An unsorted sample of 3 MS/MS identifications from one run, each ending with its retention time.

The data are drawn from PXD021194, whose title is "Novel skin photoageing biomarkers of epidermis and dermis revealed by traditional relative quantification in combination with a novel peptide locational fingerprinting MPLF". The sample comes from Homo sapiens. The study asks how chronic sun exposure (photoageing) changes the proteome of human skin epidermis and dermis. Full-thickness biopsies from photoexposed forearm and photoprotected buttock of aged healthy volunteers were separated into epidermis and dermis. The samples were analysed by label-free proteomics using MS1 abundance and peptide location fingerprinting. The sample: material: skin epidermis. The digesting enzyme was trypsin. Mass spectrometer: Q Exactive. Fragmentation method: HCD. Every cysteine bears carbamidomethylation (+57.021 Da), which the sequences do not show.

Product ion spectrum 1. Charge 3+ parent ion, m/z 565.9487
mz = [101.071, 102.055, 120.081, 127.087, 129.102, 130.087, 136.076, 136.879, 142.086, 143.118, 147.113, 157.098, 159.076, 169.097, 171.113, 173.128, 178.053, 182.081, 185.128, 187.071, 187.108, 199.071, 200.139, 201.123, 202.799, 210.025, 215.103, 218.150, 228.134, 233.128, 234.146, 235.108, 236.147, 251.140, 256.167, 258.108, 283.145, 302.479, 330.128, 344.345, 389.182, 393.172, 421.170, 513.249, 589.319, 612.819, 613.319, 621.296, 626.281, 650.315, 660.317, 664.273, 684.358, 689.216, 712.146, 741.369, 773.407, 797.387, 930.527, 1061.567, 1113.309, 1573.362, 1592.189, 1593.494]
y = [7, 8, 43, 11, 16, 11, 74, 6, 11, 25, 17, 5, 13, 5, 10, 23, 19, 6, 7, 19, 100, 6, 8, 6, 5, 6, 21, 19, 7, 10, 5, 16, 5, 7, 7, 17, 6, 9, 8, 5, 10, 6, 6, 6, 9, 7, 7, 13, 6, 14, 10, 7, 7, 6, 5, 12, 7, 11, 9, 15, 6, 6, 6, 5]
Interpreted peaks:
147.113: y(1)
218.150: y(2)
589.319: y(5)
930.527: y(8)
1061.567: y(9)
612.819: y(10)++
741.369: y(13)++
215.103: b(2)
330.128: b(3)
129.102: y(1)-H2O
130.087: y(1)-NH3
200.139: y(2)-H2O
201.123: y(2)-NH3
187.108: a(2)
258.108: internal DAA
421.170: internal DAAY
102.055: imm. E
136.076: imm. Y
613.319: y(10)++ 13C
Assignment: DVDAAYMNKVELEAK
ID confidence: 0.85
Retention time: 57.8 min

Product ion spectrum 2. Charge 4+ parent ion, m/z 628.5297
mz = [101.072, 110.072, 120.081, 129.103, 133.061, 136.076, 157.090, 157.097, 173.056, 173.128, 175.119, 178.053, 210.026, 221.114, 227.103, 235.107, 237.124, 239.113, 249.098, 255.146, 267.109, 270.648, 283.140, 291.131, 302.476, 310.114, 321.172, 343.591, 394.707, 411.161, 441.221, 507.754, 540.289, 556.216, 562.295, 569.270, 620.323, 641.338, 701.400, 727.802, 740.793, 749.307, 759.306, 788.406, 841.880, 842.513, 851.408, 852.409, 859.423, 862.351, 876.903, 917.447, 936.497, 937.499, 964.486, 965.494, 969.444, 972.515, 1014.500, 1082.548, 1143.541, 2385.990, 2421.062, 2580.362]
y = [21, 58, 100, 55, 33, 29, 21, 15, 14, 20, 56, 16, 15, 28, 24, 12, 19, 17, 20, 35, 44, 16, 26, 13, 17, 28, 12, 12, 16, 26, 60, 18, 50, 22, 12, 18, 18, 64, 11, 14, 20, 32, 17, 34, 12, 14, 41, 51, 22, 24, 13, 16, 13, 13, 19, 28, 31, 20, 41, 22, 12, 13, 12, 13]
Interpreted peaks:
175.119: y(1)
441.221: y(3)
221.114: y(3)++
540.289: y(4)
270.648: y(4)++
641.338: y(5)
321.172: y(5)++
788.406: y(6)
394.707: y(6)++
917.447: y(7)
1014.500: y(8)
507.754: y(8)++
1143.541: y(9)
876.903: y(15)++
969.444: y(17)++
173.056: b(1)
310.114: b(2)
411.161: b(3)
759.306: b(6)
749.307: b(13)++
862.351: b(15)++
556.216: b(4)-H2O
740.793: b(13)-NH3++
227.103: internal EP
239.113: internal HT
249.098: internal HE-H2O
267.109: internal HE
101.072: imm. Q
110.072: imm. H
120.081: imm. F
136.076: imm. Y
Assignment: (+43.01)-EHTYGQAGSQHEEPEFTVHER
ID confidence: 0.85
Retention time: 23.9 min

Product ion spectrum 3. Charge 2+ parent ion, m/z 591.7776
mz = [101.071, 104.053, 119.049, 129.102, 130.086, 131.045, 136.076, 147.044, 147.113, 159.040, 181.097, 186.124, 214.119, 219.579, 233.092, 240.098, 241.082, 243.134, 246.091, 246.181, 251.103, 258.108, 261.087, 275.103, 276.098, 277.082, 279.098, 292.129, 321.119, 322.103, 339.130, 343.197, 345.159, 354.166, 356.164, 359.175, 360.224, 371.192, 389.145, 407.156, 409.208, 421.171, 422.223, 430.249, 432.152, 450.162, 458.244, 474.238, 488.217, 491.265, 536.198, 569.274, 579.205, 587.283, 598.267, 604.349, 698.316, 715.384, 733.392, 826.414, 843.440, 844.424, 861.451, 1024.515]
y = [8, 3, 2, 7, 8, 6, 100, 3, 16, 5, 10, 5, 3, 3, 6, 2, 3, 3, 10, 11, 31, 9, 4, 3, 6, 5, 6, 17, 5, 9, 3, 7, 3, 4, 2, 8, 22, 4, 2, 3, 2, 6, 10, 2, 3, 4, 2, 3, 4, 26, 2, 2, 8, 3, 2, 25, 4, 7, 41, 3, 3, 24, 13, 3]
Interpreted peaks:
147.113: y(1)
246.181: y(2)
360.224: y(3)
491.265: y(4)
604.349: y(5)
733.392: y(6)
861.451: y(7)
1024.515: y(8)
159.040: b(1)
322.103: b(2)
450.162: b(3)
579.205: b(4)
129.102: y(1)-H2O
130.086: y(1)-NH3
343.197: y(3)-NH3
474.238: y(4)-NH3
715.384: y(6)-H2O
843.440: y(7)-H2O
844.424: y(7)-NH3
422.223: y(7)-H2O++
432.152: b(3)-H2O
131.045: a(1)
186.124: internal NV-CO
214.119: internal NV
240.098: internal QE-H2O
243.134: internal EL
246.091: internal MN
258.108: internal QE
292.129: internal YQ
345.159: internal MNV
359.175: internal LMN
371.192: internal QEL
421.171: internal YQE
458.244: internal LMNV
488.217: internal ELMN
101.071: imm. Q
104.053: imm. M
136.076: imm. Y
Assignment: (+43.01)-DYQELMNVK
ID confidence: 0.90
Retention time: 65.7 min